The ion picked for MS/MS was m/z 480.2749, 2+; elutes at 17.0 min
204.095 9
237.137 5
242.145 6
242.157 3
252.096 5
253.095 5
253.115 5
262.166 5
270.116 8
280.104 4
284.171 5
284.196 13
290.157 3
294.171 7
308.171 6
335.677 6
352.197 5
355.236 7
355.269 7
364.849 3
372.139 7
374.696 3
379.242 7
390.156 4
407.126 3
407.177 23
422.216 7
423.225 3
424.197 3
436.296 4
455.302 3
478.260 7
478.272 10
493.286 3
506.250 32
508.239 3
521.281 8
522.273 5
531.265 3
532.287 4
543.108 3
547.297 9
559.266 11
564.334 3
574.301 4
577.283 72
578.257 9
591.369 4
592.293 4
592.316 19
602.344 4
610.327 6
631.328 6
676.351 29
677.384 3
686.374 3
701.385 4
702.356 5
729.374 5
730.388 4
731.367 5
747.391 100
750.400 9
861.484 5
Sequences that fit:
#1 VLAVAVHNH (confident, 99%)
Molecular formula: C43H70N14O11; Monoisotopic mass: 958.5348 Da; Precursor mass error: +0.4 ppm; Backbone bonds with an ion: 6 of 8; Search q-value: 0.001; Protein: ATP-dependent Clp protease ATP-binding subunit ClpX (clpX, B8GX14); Measured neutral mass: 958.535 Da; Order taken from the database: V1-L2, N8-H9
What each peak is:
m/z 747.391: y7
m/z 577.283: y5
m/z 506.250: y4
m/z 676.351: y6
m/z 407.177: y3
m/z 284.196: b3
m/z 270.116: y2
m/z 422.216: AVHN internal
m/z 355.236: LAVA internal
m/z 308.171: AVH internal
m/z 253.095: y2-NH3
m/z 436.296: b5-H2O
m/z 390.156: y3-NH3

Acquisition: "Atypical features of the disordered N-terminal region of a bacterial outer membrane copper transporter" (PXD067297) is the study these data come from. The sample was taken from Caulobacter vibrioides NA1000. Sample conditions: strain: NA1000; medium: PYE. Enzyme: trypsin. Acquisition instrument: timsTOF Pro.